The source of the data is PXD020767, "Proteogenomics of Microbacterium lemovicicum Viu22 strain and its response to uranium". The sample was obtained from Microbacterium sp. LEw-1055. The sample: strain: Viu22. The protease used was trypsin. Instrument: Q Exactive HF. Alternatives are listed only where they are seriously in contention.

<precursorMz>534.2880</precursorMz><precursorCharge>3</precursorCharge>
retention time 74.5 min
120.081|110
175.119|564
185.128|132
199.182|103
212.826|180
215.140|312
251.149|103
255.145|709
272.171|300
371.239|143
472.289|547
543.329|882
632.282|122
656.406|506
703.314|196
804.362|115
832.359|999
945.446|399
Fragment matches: 175.12 [y1 +R], 272.17 [y2 +P], 371.24 [y3 +V], 472.29 [y4 +T], 543.33 [y5 +A], 656.41 [y6 +L], 632.28 [b6], 703.31 [b7 +A], 832.36 [b8 +E], 945.45 [b9 +L], 255.15 [y2-17], 804.36 [a8], 185.13 [int. LA]
Proposed peptide: GRDMTAAELLATVPR (almost certain)
Monoisotopic mass: 1599.8403 Da
Matched intensity: 87%
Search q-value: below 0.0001
Stretches of unproven order: G1-A6